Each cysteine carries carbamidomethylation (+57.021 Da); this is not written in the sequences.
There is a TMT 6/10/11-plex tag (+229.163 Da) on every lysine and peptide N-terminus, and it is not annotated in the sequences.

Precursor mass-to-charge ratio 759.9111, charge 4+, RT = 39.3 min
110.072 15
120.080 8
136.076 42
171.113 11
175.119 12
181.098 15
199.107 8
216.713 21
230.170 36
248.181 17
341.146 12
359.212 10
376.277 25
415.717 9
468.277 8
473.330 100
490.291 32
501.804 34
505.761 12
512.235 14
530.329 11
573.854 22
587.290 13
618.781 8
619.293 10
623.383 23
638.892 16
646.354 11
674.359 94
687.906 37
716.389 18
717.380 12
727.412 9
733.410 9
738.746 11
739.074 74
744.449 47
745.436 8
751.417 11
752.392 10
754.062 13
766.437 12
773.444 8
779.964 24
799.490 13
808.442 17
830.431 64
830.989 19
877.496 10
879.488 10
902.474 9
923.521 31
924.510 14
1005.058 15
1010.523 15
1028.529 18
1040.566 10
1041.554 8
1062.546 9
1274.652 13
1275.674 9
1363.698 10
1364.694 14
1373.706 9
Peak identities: y1 (376.277), y2 (473.330), y5^2+ (530.329), y6^2+ (573.854), y7^2+ (623.383), y8^2+ (687.906), y9^2+ (744.449), y10^2+ (779.964), y13^2+ (923.521), y14^2+ (1005.058), b2 (490.291), b4 (716.389), b5 (830.431), b7 (1028.529), b5-CH4SO (766.437), b7-H2O (1010.523), internal PT-CO (171.113), internal PT-H2O (181.098), internal PT (199.107), internal PEN (341.146), imm(Y) (136.076), cleaved tag (230.170)
Rank 1: LM(ox)PENPTYGETAIEVSNKDPK
Confidence: very strong
Mods: oxidation on M2 | Molecular formula: C125[13C]12H221N28[15N]3O43S | Monoisotopic mass: 3035.6094 Da | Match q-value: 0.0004 | Neutral mass: 3035.615 Da | Order taken from the database: L1-M2, P3-E4, P6-T7, G9-T11, N17-D19

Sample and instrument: Taxonomy: Rattus norvegicus. Sample conditions: material: adenohypophysis; multiplexed conditions: negative control and GnRH (gonadorelin) treated. Digestion of the proteins employed trypsin. Fragment spectra were generated by HCD and measured on Q Exactive HF.